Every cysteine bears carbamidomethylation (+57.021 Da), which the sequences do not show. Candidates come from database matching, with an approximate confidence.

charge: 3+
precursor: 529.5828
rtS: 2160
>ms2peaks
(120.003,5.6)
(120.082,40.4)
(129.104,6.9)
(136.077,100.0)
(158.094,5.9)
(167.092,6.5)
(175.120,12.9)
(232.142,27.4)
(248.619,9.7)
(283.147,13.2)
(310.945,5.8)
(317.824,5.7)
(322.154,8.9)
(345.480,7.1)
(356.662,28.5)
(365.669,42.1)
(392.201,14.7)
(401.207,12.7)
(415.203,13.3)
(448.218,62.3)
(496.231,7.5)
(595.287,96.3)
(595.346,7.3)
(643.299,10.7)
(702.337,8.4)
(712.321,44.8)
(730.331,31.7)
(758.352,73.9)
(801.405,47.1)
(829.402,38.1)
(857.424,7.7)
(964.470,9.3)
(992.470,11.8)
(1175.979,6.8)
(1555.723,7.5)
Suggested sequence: SHRDFSVYFSEGR - secure, 99%
Molecular formula: C70H99N21O22 | Precursor mass error: -0.5 ppm | Bonds covered: 8 of 12 | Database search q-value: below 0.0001 | Protein's organism: Trichoplusia ni | Neutral mass: 1585.727 Da | Residues the ladder does not order: S1-D4, S10-E11
Peaks accounted for: 120.082: F immonium, 136.077: Y immonium, 158.094: y1-NH3, 175.120: y1, 232.142: y2, 248.619: b4²⁺, 322.154: b5²⁺, 356.662: b6-H2O²⁺, 365.669: b6²⁺, 415.203: b7²⁺, 448.218: y4, 496.231: b4, 595.287: y5, 643.299: b5, 702.337: a6, 712.321: b6-H2O, 730.331: b6, 758.352: y6, 801.405: a7, 829.402: b7, 857.424: y7, 964.470: a8, 992.470: b8

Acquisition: The sample originates from Trichoplusia ni. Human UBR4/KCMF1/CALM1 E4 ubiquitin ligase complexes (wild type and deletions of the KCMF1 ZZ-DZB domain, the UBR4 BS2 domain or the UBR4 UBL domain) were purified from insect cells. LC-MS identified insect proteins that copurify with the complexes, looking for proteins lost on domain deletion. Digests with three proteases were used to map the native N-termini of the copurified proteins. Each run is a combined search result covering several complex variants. Sample details: strain: High Five cells; material: purified recombinant human UBR4/KCMF1/CALM1 complex with copurified insect proteins; extract: HisTrap affinity and size-exclusion purification. Digestion enzyme: trypsin. Acquisition: HCD on Orbitrap Exploris 480.